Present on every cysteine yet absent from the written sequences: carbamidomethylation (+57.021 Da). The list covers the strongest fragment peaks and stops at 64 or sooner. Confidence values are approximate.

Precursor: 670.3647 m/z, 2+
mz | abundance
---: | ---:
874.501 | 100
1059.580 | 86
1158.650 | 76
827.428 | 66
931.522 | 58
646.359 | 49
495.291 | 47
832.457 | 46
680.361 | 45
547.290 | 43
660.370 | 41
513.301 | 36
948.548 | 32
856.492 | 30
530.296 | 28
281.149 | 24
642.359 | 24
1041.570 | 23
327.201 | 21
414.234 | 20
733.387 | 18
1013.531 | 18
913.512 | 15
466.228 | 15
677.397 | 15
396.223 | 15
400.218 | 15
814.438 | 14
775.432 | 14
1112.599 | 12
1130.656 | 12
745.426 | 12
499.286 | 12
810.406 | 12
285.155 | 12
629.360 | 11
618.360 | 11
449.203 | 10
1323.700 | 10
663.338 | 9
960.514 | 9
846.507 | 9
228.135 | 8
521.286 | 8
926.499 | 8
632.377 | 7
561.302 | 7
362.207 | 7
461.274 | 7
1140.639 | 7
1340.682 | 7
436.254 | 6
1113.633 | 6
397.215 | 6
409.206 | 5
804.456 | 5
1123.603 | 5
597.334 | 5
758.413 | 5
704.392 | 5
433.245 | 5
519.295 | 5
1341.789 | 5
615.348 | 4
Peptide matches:
- VQVSVFK[hydroxyisobutyryl]GQVY (0.85)
- QVVSVFK[hydroxyisobutyryl]GQVY (0.05)
Modifications: hydroxyisobutyrylation on K7
Elemental formula: C63H98N14O18
Precursor error: -2.6 ppm
Cleavages seen: 9 of 10
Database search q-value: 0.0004
From protein: Argininosuccinate synthase (Ass1, P16460)
Protein's organism: Mus musculus
Residues the ladder does not order: V1-Q2
Assigned peaks (top candidate): 874.501 is b7, 1059.580 is b9, 1158.650 is b10, 827.428 is y6, 931.522 is b8, 495.291 is b5-H2O, 680.361 is y5, 547.290 is internal FK[hydroxyisobutyryl]GQ, 660.370 is b6, 513.301 is b5, 856.492 is b7-H2O, 530.296 is b9++, 281.149 is y2, 642.359 is b6-H2O, 1041.570 is b9-H2O, 327.201 is b3, 414.234 is b4, 1013.531 is y8, 913.512 is b8-H2O, 466.228 is y4, 396.223 is b4-H2O, 400.218 is internal K[hydroxyisobutyryl]GQ, 1112.599 is y9, 1130.656 is a10, 499.286 is internal K[hydroxyisobutyryl]GQV, 810.406 is y6-NH3, 285.155 is internal GQV, 449.203 is y4-NH3, 663.338 is y5-NH3, 846.507 is a7, 228.135 is b2, 521.286 is b9-H2O++, 926.499 is y7, 632.377 is a6, 362.207 is internal FK[hydroxyisobutyryl], 461.274 is internal VFK[hydroxyisobutyryl], 1140.639 is b10-H2O, 409.206 is y3, 433.245 is internal VSVF

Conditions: Sample organism: Mus musculus. The sample: material: kidney. Protease for the digest: trypsin. Which instrument? timsTOF Pro. Processing: isotope clusters collapsed and converted to charge 1; other peaks left as measured.